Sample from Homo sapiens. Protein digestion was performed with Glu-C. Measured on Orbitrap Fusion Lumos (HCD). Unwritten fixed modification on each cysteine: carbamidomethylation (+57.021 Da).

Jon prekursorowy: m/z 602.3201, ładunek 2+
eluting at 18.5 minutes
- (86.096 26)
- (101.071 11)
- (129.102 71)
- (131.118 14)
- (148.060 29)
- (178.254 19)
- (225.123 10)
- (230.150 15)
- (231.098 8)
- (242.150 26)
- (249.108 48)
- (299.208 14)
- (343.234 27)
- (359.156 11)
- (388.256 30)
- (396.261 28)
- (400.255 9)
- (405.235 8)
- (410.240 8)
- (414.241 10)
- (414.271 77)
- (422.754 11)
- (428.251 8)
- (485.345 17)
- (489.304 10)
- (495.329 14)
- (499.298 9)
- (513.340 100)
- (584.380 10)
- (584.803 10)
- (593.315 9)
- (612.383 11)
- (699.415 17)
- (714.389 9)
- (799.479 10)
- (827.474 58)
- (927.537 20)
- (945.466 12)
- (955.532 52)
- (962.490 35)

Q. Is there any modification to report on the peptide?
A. Modifications to report: none.

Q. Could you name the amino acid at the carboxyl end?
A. Residue: glutamate (E).

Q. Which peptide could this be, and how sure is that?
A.
- LQTRLSQQTE: high, 99%

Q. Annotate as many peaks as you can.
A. 148.060 -> y(1); 249.108 -> y(2); 962.490 -> y(8); 242.150 -> b(2); 499.298 -> b(4); 612.383 -> b(5); 699.415 -> b(6); 827.474 -> b(7); 414.241 -> b(7)++; 955.532 -> b(8); 231.098 -> y(2)-H2O; 359.156 -> y(3)-H2O; 945.466 -> y(8)-NH3; 225.123 -> b(2)-NH3; 405.235 -> b(7)-H2O++; 799.479 -> a(7); 927.537 -> a(8); 593.315 -> prec-H2O++; 86.096 -> imm. L/I; 101.071 -> imm. Q

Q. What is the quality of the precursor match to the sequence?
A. From the calculated m/z, 602.3200, an error of +0.1 ppm follows.

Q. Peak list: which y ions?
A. y1, y2 and y8.